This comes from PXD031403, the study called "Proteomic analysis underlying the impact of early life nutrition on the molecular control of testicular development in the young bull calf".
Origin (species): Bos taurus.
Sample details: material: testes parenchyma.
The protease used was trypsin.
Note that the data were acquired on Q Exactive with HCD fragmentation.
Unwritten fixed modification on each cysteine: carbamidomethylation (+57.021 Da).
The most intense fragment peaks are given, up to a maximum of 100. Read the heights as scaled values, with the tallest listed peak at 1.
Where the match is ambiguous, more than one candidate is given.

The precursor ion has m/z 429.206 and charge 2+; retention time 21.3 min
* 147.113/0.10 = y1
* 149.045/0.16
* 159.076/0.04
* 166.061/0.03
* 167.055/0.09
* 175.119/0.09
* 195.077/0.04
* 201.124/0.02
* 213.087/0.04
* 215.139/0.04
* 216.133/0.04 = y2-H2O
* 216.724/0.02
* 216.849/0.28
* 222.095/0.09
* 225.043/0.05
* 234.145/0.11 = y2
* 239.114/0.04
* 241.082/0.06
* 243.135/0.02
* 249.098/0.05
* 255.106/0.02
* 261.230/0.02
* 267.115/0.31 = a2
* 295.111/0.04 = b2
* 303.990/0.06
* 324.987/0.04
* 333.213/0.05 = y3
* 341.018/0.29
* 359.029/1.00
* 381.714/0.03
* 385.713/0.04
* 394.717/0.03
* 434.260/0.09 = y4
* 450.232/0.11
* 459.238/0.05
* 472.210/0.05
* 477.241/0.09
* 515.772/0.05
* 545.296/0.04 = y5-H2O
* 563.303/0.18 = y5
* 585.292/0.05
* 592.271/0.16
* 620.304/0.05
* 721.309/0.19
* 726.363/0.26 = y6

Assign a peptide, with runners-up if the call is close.
MYETVSK
Match confidence: high, 99%

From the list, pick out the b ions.
b2.

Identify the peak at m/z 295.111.
The peak at m/z 295.111 belongs to b2, i.e. the first 2 residues (MY), charge 1+.

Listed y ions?
y1, y2, y3, y4, y5 and y6.

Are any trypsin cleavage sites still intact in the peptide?
There are none.